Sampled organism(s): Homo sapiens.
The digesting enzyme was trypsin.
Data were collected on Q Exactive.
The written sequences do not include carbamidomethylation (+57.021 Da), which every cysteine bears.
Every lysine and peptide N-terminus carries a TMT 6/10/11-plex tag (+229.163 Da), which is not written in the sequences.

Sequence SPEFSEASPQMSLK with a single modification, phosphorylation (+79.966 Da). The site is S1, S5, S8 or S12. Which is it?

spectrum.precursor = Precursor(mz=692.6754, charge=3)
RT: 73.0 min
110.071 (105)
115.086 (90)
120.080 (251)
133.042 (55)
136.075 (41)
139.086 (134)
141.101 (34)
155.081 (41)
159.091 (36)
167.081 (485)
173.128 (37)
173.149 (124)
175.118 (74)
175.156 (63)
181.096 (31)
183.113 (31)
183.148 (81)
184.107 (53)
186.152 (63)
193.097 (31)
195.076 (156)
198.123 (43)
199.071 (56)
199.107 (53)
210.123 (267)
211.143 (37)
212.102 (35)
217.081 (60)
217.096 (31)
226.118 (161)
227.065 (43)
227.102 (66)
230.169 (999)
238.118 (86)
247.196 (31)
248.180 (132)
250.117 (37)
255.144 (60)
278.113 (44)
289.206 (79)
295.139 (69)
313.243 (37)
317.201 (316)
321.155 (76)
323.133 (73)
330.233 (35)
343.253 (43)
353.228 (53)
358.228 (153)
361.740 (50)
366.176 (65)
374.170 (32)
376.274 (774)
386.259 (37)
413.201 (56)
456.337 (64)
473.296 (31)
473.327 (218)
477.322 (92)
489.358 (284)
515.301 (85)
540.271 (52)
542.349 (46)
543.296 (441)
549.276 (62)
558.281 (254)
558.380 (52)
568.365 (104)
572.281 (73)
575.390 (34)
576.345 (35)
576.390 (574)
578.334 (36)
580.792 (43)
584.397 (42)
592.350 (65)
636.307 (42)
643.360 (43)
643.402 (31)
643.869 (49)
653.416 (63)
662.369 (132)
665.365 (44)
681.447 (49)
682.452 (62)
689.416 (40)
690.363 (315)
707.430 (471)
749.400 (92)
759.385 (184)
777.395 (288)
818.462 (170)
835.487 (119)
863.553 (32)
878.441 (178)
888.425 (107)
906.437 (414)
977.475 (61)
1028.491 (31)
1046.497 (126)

The site is S8, and the peptide is written SPEFSEAS[+79.9663]PQMSLK. What is seen for b(5) at 777.395, b(6) at 906.437 and b(7) at 977.475 fits S8 and does not fit S5. Agreement with y(3) at 576.390, y(4) at 707.430 and y(5) at 835.487 is found for S8 but not for S12. Ion evidence (b(1) at 317.201, b(3) at 543.296 and b(6) at 906.437) fits S8, not S1.

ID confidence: very strong
Labelled peaks: {"120.080": "F immonium", "198.123": "int. PQ-CO", "199.071": "int. SE-H2O", "199.107": "int. PE-CO", "217.081": "int. SE", "226.118": "int. PQ", "227.102": "int. PE", "230.169": "tag ion", "289.206": "a(1)", "317.201": "b(1)", "374.170": "int. PEF", "376.274": "y(1)", "386.259": "a(2)", "489.358": "y(2)", "515.301": "a(3)", "543.296": "b(3)", "558.380": "y(3)-H2O", "576.390": "y(3)", "662.369": "a(4)", "689.416": "y(4)-H2O", "690.363": "b(4)", "707.430": "y(4)", "749.400": "a(5)", "759.385": "b(5)-H2O", "777.395": "b(5)", "818.462": "y(5)-NH3", "835.487": "y(5)", "878.441": "a(6)", "888.425": "b(6)-H2O", "906.437": "b(6)", "977.475": "b(7)", "1046.497": "b(8)-H3PO4"}